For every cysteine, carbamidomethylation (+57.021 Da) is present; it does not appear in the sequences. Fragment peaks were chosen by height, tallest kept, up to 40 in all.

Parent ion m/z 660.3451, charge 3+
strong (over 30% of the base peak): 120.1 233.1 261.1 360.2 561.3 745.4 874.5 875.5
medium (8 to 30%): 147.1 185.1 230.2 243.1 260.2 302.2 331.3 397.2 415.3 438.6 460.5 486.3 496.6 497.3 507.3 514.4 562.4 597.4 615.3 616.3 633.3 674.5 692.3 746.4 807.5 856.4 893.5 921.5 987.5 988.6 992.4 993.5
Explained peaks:
y1: 147.1
y2: 260.2
y3: 331.3
y5: 561.3
y6: 674.5
y7: 745.4
y8: 874.5
y9: 987.5
b2: 261.1
b3: 360.2
b4: 507.3
b6: 692.3
b7: 807.5
b8: 921.5
b9: 992.4
b9++: 496.6
y8-H2O: 856.4
a2: 233.1
a8: 893.5
b2-H2O or y2-NH3: 243.1
immonium F: 120.1
y5 M+1: 562.4
y7 M+1: 746.4
y8 M+1: 875.5
y9 M+1: 988.6
Top candidate: M[Oxidation]LVFGQDNAIEALTEAIK
Probability: 99%
Alternative assignments: nothing close
Molecular formula: C87H143N21O29S; Error: +2.7 ppm; Share of listed intensity explained: 75%; Backbone bonds with an ion: 14 of 17; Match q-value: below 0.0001; Neutral mass: 1978.013 Da

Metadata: The sample was sourced from Salmonella phage SPN3US. Cleavage enzyme: trypsin. Instrument | Orbitrap Fusion Lumos. Low-resolution MS/MS; allow 0.5 m/z on fragment masses.